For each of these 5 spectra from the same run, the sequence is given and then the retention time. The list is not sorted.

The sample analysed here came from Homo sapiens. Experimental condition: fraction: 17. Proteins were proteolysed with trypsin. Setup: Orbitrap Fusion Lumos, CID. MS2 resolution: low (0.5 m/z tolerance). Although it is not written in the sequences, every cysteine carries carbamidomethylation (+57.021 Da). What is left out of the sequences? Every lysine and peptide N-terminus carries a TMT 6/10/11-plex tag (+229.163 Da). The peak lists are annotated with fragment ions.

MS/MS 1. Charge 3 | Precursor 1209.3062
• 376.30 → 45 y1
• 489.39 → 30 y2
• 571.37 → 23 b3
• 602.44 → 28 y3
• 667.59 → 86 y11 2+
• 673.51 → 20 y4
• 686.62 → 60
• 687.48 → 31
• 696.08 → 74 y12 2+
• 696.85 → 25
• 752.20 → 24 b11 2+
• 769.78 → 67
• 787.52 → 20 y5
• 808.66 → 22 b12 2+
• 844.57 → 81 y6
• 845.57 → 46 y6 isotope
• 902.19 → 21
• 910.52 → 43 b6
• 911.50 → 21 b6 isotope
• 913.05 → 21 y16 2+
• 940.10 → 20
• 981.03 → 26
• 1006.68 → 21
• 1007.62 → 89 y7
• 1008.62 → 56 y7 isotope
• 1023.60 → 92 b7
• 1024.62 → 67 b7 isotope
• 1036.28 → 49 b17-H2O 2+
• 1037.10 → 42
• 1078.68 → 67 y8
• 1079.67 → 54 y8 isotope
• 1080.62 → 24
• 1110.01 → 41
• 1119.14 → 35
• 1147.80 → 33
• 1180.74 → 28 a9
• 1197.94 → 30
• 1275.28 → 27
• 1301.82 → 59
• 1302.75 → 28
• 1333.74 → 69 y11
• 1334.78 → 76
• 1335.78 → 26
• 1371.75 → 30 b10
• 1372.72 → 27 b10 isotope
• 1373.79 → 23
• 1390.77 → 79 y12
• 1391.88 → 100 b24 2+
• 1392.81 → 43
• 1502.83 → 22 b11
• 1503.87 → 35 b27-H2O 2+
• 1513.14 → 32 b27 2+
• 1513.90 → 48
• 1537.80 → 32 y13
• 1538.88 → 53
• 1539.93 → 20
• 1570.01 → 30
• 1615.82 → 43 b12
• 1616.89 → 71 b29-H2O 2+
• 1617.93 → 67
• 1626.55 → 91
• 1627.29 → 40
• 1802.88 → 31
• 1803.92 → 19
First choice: INNPELLGQYMIDAGTEFGPGTAYGNALIK, 99%
RT (min): 155.9

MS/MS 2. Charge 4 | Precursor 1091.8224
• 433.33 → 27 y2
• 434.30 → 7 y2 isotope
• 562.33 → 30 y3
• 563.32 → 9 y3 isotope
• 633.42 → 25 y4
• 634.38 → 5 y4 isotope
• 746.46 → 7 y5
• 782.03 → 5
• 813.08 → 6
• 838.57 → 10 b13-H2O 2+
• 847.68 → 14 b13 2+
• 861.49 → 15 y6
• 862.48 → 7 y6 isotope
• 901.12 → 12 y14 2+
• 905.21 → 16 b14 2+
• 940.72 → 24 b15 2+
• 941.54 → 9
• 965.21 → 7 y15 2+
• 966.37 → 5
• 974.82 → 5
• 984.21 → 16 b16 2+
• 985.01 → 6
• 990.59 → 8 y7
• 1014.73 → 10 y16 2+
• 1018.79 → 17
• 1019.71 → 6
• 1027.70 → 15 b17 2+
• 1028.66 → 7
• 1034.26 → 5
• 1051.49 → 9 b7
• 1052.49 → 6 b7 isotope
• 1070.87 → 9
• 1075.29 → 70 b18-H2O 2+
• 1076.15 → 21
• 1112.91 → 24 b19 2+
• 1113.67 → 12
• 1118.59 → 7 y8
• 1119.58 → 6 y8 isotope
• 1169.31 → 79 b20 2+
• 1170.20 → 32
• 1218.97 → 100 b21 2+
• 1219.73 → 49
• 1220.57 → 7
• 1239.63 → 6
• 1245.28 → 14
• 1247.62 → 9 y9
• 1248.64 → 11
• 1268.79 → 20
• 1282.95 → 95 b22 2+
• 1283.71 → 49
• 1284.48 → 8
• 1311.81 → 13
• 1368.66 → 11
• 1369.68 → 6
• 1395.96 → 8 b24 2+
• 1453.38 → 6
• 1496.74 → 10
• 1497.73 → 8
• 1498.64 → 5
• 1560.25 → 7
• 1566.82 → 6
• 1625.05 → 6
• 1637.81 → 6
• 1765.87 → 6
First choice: IDDLDHLPETTTIDASSIGIVQPELTLEQEDLAEGK, 99%
RT (min): 144.2

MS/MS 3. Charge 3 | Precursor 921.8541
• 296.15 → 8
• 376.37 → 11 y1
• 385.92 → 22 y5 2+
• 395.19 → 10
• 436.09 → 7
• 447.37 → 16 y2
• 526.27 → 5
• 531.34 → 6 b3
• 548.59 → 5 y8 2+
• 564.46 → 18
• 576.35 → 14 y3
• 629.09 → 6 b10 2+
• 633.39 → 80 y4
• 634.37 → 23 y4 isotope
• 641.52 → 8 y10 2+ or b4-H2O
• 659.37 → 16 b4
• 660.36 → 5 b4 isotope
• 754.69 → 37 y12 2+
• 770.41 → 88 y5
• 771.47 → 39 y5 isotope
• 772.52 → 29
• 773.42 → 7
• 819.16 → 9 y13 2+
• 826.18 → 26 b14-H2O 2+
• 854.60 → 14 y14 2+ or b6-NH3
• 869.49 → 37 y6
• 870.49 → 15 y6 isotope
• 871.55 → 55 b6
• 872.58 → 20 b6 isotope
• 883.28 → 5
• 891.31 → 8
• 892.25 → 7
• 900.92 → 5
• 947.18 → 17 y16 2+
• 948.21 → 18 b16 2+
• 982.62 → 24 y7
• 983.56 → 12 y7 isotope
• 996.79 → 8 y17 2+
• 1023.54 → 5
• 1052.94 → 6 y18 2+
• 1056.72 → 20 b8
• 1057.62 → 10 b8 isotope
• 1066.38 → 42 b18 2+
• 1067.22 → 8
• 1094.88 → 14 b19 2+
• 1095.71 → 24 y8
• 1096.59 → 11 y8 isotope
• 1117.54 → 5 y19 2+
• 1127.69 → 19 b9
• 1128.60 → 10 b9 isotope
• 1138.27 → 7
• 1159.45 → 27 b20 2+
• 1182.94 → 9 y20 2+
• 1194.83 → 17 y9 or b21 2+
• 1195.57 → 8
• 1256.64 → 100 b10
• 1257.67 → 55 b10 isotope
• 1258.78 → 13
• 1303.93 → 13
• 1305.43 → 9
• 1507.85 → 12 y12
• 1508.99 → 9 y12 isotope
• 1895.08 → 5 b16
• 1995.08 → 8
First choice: GIMQLVGQAEPESVLLVHGEAK, 99%
RT (min): 125.5

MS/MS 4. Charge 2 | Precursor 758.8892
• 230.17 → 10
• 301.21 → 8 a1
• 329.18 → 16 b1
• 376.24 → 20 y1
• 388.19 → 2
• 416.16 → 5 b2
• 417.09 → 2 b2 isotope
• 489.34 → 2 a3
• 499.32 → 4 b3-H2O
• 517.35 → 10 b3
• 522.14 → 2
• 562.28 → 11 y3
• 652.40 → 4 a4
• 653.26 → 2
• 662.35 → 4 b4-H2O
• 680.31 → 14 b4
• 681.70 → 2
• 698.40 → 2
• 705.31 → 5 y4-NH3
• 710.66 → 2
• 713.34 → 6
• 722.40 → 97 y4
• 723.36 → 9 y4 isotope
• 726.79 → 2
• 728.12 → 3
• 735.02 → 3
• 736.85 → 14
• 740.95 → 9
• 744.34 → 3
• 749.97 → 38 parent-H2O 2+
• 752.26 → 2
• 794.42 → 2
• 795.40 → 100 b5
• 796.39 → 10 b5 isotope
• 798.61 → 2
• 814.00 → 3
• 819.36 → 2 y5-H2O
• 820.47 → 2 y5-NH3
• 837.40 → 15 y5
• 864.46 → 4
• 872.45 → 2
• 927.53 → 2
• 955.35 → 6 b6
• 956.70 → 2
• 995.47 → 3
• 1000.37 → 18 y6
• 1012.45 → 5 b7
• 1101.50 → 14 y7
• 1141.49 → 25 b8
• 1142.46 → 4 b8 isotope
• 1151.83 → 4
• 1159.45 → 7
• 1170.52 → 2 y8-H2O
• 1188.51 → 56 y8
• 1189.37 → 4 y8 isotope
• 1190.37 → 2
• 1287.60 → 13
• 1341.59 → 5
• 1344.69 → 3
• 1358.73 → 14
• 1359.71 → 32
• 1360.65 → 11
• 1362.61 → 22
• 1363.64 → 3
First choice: VSTYDCGEK, 99%
RT (min): 39.0

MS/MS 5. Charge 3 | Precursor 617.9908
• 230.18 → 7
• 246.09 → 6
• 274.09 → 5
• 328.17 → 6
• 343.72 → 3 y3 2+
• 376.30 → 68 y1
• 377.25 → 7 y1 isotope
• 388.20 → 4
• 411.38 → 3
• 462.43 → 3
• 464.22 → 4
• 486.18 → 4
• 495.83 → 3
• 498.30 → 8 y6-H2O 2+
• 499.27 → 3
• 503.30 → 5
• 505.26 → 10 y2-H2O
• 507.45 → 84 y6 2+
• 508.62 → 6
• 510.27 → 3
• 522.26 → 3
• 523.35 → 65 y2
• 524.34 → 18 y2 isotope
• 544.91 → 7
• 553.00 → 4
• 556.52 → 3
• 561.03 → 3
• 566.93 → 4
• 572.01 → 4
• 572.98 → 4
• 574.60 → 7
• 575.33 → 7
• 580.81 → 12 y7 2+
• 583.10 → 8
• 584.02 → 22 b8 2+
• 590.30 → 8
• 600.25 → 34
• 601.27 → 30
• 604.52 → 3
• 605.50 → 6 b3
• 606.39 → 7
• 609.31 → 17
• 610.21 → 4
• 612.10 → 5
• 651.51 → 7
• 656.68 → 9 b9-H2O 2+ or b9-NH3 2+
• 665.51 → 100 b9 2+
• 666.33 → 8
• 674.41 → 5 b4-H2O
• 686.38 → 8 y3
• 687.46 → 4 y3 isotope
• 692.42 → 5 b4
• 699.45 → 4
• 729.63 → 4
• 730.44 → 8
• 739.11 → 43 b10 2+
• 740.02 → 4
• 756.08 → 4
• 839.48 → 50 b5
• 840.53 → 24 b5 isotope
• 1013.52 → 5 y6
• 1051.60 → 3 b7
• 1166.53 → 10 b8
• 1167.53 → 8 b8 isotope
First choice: LDFSFPDDYFK, 99%
RT (min): 135.7